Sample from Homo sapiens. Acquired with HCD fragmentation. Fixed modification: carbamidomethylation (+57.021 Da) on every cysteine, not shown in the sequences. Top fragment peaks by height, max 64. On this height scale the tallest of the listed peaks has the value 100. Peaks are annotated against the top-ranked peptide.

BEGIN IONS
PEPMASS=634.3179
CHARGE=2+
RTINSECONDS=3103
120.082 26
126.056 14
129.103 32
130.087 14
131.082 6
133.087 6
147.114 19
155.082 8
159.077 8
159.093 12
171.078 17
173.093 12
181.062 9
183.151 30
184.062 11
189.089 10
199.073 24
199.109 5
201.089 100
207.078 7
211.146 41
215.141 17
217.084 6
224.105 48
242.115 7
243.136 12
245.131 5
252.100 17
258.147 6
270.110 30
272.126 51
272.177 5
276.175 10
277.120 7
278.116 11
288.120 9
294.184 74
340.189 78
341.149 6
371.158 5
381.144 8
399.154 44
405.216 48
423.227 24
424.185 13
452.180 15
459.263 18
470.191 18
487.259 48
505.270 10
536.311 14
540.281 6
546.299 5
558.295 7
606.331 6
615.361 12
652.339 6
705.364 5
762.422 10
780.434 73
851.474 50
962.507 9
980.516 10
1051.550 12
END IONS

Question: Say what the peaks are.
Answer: {"Imm-F": 120.082, "y1-H2O": 129.103, "y1-NH3": 130.087, "internal SA-CO": 131.082, "y1": 147.114, "internal SA": 159.077, "internal AE-CO": 173.093, "internal PL-CO": 183.151, "a2": 189.089, "b2-H2O": 199.073, "internal AE": 201.089, "internal PL": 211.146, "internal LE-CO": 215.141, "b2": 217.084, "internal LE": 243.136, "internal FP": 245.131, "b3-H2O": 270.110, "internal AEA": 272.126, "y2-H2O": 276.175, "internal EF": 277.120, "b3": 288.120, "y2": 294.184, "internal PLE": 340.189, "b4-H2O": 399.154, "y3-H2O": 405.216, "y3": 423.227, "b5-H2O": 470.191, "internal FPLE": 487.259, "y4": 536.311, "y5-H2O": 615.361, "y6-H2O": 762.422, "y6": 780.434, "y7": 851.474, "y8-H2O": 962.507, "y8": 980.516, "y9": 1051.550}

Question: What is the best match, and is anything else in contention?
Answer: {"ESAEAFPLEFK": 0.99}

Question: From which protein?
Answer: Pro-opiomelanocortin (POMC, P01189), residues 167 to 177.

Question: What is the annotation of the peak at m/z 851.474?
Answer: The ion observed at m/z 851.474 is y7. It represents the last 7 residues (AFPLEFK), charge 1+.

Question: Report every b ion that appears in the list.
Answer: b2 and b3.